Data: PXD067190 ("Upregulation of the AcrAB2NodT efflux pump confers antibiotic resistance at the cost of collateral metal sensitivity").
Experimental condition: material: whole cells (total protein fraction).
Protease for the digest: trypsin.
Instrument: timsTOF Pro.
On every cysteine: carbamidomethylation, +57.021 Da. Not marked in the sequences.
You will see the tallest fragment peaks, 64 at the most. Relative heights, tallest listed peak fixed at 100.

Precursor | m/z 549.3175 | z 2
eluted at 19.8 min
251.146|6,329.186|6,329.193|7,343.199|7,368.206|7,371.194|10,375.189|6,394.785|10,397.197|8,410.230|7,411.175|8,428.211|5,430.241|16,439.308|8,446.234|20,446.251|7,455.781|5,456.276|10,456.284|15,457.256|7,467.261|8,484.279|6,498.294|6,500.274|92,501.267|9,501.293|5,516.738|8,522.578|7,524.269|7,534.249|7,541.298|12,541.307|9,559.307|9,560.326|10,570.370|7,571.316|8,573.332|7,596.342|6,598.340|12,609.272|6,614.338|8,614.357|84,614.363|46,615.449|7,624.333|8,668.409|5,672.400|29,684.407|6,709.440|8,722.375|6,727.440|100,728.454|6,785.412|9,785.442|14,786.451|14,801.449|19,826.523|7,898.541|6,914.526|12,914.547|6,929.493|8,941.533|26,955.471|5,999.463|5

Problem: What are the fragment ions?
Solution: y3 +PGR = 329.19; y4 +T = 430.24; y5²⁺ +A = 251.15; y6 +I = 614.36; y7 +L = 727.44; y8 +V = 826.52; y9 +D = 941.53; b4 = 371.19; b5 +L = 484.28; b7 +IA = 668.41; y6-H2O = 596.34; y7-H2O = 709.44; a4 = 343.20; a5 = 456.28

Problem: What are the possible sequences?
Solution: GVDVLIATPGR [99%]

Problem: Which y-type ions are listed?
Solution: y3, y4, y5, y6, y7, y8 and y9.

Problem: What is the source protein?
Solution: DEAD-box ATP-dependent RNA helicase RhpA (CA606_05500, A0A290MIF8), residues 123 to 133; number of other genes with the same peptide: 1.

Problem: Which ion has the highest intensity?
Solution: The peak at m/z 727.440 is assigned to y7, which represents the last 7 residues (LIATPGR), charge 1+.